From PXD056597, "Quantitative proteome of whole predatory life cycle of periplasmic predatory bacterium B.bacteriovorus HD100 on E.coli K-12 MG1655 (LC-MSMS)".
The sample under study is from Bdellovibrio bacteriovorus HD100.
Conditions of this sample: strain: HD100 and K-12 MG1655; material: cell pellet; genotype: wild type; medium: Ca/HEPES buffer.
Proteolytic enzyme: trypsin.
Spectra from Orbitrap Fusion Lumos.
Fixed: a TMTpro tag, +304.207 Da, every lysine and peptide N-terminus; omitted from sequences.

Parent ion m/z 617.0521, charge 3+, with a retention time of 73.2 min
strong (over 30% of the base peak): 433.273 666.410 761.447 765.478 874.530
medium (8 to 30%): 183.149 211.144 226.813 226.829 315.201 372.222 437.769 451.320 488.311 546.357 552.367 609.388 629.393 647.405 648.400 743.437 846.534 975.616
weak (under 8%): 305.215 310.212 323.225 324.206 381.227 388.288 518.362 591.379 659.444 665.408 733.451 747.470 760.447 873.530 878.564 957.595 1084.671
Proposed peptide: QITNIPIVGGTK
Reliability: almost certain
Monoisotopic mass: 1848.1330 Da | Precursor error: +0.8 ppm | Share of listed intensity explained: 82% | Bonds covered: 11 of 11 | Source protein: ABC-type Fe3+-siderophores transport systems (fecB, Q6MKK3) | Taxon: Bdellovibrio bacteriovorus | Observed mass: 1848.134 Da
Peak assignments: internal IP-28 = 183.149, internal IP = 211.144, cleaved tag = 305.215, internal PIV = 310.212, b1 = 433.273, y1 = 451.320, y7^2 = 488.311, a2 = 518.362, b2 = 546.357, y2 = 552.367, y3-18 = 591.379, y3 = 609.388, b3-18 = 629.393, b3 = 647.405, y4-18 = 648.400, y4 = 666.410, a4 = 733.451, b4-18 = 743.437, y5-18 = 747.470, b4 = 761.447, y5 = 765.478, a5 = 846.534, b5 = 874.530, y6 = 878.564, y7 = 975.616, b7 = 1084.671